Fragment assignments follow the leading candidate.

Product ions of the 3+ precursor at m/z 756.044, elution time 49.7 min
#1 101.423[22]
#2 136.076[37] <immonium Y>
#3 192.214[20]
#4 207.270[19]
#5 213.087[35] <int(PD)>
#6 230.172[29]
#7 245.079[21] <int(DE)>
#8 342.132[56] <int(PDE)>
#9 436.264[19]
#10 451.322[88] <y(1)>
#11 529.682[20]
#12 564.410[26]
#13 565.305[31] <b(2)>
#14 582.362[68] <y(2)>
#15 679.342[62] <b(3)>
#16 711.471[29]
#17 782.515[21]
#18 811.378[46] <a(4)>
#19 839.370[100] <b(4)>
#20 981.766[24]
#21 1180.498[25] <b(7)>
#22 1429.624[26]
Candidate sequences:
1. (tmtpro)-MENC(cam)PDELYDIMK(tmtpro)	almost certain
Modified residues: a TMTpro tag on the N-terminus, carbamidomethylation on C4 and a TMTpro tag on K13; Chemical formula: C85[13C]14H158N18[15N]4O31S3; Matched intensity: 69%; Cleavages seen: 6 of 12; From protein: Tyrosine-protein kinase Lyn (Lyn, P25911); Location: 465-477

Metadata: Sample species: Mus musculus. Recorded for this sample: material: medial prefrontal cortex. Peptides were produced with trypsin as the protease. Note that the instrument was Orbitrap Fusion Lumos.